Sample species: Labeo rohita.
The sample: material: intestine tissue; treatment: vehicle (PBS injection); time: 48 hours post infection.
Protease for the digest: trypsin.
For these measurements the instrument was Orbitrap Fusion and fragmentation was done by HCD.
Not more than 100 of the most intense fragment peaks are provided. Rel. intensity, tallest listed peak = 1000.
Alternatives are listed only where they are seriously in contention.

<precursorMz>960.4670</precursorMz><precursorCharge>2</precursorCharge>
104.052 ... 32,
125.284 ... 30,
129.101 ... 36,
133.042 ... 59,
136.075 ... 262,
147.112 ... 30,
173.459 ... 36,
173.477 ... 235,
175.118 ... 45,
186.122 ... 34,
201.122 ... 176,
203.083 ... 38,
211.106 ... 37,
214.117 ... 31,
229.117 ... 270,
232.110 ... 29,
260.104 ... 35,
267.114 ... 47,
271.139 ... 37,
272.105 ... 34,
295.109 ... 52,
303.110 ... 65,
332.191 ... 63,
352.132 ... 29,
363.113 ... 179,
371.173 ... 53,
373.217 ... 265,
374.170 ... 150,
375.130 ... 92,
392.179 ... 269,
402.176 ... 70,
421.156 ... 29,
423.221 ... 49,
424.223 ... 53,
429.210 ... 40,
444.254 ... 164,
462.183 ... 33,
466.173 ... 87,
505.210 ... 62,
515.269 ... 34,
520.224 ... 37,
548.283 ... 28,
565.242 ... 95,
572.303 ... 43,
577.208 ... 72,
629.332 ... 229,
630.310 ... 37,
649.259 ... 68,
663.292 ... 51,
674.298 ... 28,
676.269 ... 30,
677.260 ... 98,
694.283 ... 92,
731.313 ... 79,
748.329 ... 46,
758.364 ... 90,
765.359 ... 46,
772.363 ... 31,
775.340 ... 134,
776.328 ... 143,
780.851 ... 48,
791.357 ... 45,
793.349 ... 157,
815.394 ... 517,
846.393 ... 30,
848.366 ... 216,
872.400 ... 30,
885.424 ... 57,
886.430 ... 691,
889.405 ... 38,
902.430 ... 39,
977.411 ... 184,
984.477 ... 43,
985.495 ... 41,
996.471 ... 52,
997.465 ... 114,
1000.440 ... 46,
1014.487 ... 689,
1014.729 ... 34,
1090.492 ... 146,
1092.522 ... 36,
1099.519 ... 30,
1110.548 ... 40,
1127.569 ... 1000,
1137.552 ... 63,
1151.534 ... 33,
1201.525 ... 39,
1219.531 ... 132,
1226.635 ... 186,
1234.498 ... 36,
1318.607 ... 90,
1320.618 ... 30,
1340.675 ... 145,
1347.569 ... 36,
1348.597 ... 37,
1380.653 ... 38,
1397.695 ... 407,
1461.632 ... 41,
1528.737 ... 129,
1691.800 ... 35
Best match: EVYMGNVLQAGEGQAPTR, confident, 99%
Mods: none
Elemental formula: C81H130N24O28S
Precursor error: -0.7 ppm
Matched intensity: 67%
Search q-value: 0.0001
Order not fixed by the main ion series: E1-V2, G11-E12, P16-T17
Ions assigned:
m/z 175.118: y1
m/z 373.217: y3
m/z 444.254: y4
m/z 629.332: y6
m/z 815.394: y8
m/z 886.430: y9
m/z 1014.487: y10
m/z 1127.569: y11
m/z 1226.635: y12
m/z 1340.675: y13
m/z 1397.695: y14
m/z 1528.737: y15
m/z 1691.800: y16
m/z 229.117: b2
m/z 392.179: b3
m/z 694.283: b6
m/z 793.349: b7
m/z 1348.597: b13
m/z 996.471: y10-H2O
m/z 997.465: y10-NH3
m/z 1110.548: y11-NH3
m/z 211.106: b2-H2O
m/z 374.170: b3-H2O
m/z 505.210: b4-H2O
m/z 676.269: b6-H2O
m/z 677.260: b6-NH3
m/z 775.340: b7-H2O
m/z 776.328: b7-NH3
m/z 889.405: b8-NH3
m/z 201.122: a2
m/z 1320.618: a13
m/z 186.122: internal NV-CO
m/z 214.117: internal NV
m/z 267.114: internal YM-CO
m/z 271.139: internal GNV
m/z 295.109: internal YM
m/z 303.110: internal MGN
m/z 352.132: internal YMG
m/z 402.176: internal MGNV
m/z 466.173: internal YMGN
m/z 104.052: immonium M
m/z 136.075: immonium Y
Probably mixed in: MAC[Carbamidomethyl]VDPSTKDELNVVEIEGQDSEGQK (3+, m/z 960.11): y1 147.112, b2 203.083, y3 332.191, b3 363.113, b4 462.183, b5 577.208, y6 663.292, y8 848.366, y9 977.411, y10 1090.492, y11 1219.531, b11 1234.498, y12 1318.607, b13 1461.632